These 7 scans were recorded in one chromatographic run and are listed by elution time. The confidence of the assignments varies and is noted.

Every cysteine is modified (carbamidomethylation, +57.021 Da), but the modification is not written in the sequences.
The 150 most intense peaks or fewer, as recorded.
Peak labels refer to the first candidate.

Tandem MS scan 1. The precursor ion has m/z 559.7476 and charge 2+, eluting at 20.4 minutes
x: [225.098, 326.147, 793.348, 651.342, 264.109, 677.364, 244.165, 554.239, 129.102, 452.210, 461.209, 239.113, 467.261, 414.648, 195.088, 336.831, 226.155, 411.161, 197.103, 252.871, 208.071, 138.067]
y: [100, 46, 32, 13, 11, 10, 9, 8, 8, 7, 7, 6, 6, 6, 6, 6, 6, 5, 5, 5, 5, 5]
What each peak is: 244.165 -> y2+, 411.161 -> y3+, 793.348 -> y7+, 225.098 -> b2+, 326.147 -> b3+, 129.102 -> y1-H2O+, 226.155 -> y2-H2O+, 197.103 -> a2+, 239.113 -> internal HT
Peptide matches:
1) SHTPSPTS[Phospho]PK | 55%
2) SHTPS[Phospho]PTSPK | 30%
3) SHTPSPT[Phospho]SPK | 5%
The peaks do not settle the modification site.

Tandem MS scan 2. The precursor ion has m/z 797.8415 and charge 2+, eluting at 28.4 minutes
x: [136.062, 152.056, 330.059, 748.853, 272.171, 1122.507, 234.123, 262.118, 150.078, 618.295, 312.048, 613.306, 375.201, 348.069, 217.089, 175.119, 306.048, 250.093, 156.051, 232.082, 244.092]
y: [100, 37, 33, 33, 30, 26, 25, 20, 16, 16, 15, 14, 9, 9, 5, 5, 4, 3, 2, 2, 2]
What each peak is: 175.119 -> y1+, 272.171 -> y2+, 262.118 -> b2+, 375.201 -> b3+, 613.306 -> y6-H3PO4+, 1122.507 -> y11-H3PO4+, 618.295 -> y12-H3PO4++, 234.123 -> a2+, 748.853 -> prec-H3PO4++
Peptide matches:
1) NFIGNSNHGSQS[Phospho]PR | 75%
2) NFIGNSNHGS[Phospho]QSPR | 10%
The peaks do not settle the modification site.

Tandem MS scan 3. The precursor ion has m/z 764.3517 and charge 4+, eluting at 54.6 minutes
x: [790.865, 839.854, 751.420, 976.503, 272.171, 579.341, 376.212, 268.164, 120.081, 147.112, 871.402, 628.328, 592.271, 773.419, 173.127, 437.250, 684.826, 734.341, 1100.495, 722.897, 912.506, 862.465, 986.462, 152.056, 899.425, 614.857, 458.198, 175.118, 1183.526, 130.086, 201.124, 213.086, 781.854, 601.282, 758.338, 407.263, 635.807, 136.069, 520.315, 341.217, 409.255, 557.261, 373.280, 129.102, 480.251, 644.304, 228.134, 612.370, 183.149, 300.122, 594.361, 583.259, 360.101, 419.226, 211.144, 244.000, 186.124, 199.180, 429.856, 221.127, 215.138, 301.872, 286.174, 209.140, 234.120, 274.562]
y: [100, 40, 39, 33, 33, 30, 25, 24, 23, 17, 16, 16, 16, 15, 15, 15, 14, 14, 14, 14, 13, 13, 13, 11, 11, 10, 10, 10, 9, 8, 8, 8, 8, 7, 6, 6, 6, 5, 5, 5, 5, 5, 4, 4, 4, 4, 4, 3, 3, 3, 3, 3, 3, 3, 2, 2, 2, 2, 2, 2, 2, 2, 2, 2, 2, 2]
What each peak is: 175.118 -> y1+, 272.171 -> y2+, 751.420 -> y6+, 376.212 -> y6++, 628.328 -> y10++, 419.226 -> y10+++, 458.198 -> b4+, 557.261 -> b5+, 644.304 -> b6+, 758.338 -> b7+, 579.341 -> y10-H3PO4++, 614.857 -> y11-H3PO4++, 722.897 -> y13-H3PO4++, 773.419 -> y14-H3PO4++, 360.101 -> internal DDE, 480.251 -> internal PPRE, 120.081 -> F immonium
Peptide matches:
1) GREDVSNFDDEFTSEAPILT[Phospho]PPREPR | 90%
Intensity explained: 33% | Order not shown by the fragments: G1-D4, F8-A16, P17-T20, P21-E24

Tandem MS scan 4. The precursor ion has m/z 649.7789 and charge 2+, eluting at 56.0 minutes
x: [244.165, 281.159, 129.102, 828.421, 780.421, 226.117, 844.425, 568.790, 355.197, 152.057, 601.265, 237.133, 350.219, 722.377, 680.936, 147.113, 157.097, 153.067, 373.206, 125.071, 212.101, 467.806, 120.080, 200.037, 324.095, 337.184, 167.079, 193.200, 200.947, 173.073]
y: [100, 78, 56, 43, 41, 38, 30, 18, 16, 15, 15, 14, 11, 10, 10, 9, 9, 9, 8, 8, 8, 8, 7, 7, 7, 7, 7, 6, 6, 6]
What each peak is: 147.113 -> y1+, 244.165 -> y2+, 373.206 -> y3+, 844.425 -> y7+, 157.097 -> b2+, 324.095 -> b3+, 355.197 -> y3-H2O+, 780.421 -> y7-CH4SO+, 226.117 -> b3-H3PO4+, 129.102 -> a2+, 212.101 -> internal PN, 601.265 -> internal PNM[Oxidation]LE
Peptide matches:
1) GVS[Phospho]MPNM[Oxidation]LEPK | 60%
2) GVS[Phospho]M[Oxidation]PNMLEPK | 35%
The peaks do not settle the modification site.

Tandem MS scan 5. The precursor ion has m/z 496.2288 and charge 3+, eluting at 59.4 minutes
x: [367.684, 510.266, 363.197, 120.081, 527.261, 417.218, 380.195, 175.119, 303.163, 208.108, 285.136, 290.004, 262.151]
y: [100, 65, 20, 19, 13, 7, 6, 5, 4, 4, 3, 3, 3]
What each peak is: 175.119 -> y1+, 262.151 -> y2+, 363.197 -> y3+, 510.266 -> y4+, 380.195 -> b3+, 527.261 -> b4+, 285.136 -> internal HF, 120.081 -> F immonium
Peptide matches:
1) [Acetyl]-SIHFSS[Phospho]PVFTSR | 80%
2) [Acetyl]-SIHFS[Phospho]SPVFTSR | 15%
The peaks do not settle the modification site.

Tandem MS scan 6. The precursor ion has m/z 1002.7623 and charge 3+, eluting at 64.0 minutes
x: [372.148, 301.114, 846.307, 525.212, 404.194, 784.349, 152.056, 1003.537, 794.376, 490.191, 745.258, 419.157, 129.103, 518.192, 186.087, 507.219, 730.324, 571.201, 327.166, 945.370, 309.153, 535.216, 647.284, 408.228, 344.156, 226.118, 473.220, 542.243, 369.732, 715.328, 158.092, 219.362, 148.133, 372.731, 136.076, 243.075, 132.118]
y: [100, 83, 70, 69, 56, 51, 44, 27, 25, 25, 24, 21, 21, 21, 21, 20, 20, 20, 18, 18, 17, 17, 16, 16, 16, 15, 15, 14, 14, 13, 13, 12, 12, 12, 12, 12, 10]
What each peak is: 404.194 -> y3+, 571.201 -> y4+, 745.258 -> y6+, 846.307 -> y7+, 945.370 -> y8+, 301.114 -> b3+, 372.148 -> b4+, 535.216 -> b5+, 129.103 -> y1-H2O+, 473.220 -> y4-H3PO4+, 647.284 -> y6-H3PO4+, 518.192 -> b5-NH3+, 344.156 -> a4+, 507.219 -> a5+, 158.092 -> internal AN-CO, 186.087 -> internal AN, 226.118 -> internal PQ, 309.153 -> internal PQT-H2O, 327.166 -> internal PQT, 136.076 -> Y immonium
Peptide matches:
1) DANAYPQTVNEDICVEELVTSSS[Phospho]PCK | 85%
Intensity explained: 60% | Order not shown by the fragments: D1-N3, P6-L18, P24-K26

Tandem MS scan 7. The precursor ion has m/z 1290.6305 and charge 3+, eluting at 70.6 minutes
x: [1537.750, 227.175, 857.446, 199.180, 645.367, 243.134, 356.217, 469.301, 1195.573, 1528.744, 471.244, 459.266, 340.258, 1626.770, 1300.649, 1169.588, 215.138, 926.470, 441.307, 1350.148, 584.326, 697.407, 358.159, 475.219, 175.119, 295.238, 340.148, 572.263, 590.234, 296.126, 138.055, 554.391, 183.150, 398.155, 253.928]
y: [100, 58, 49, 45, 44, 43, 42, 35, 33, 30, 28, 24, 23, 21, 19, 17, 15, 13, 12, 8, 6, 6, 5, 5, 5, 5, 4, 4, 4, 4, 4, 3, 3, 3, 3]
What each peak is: 175.119 -> y1+, 459.266 -> y5+, 645.367 -> y7+, 857.446 -> y9+, 227.175 -> b2+, 340.258 -> b3+, 469.301 -> b4+, 697.407 -> b6+, 926.470 -> y10-H3PO4+, 1169.588 -> y13-H3PO4+, 1626.770 -> y18-H3PO4+, 199.180 -> a2+, 441.307 -> a4+, 215.138 -> internal LE-CO, 243.134 -> internal LE, 340.148 -> internal ELD-H2O, 356.217 -> internal ILE, 358.159 -> internal ELD, 471.244 -> internal LELD, 475.219 -> internal PTFE
Peptide matches:
1) LILELDPTFEPIPTHMNALGSQANGSVS[Phospho]PDSVGGGLR | 90%
Intensity explained: 69% | Order not shown by the fragments: L5-D6, P7-S28, P29-D30, S31-V32, G33-L36

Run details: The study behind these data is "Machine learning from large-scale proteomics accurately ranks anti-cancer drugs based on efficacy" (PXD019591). Sample organism: Homo sapiens. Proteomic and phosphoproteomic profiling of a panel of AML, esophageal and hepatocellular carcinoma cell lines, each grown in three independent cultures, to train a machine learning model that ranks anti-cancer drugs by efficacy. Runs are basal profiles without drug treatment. The sample: material: cancer cell line. Proteolysis: trypsin. The measurements were made on Q Exactive Plus.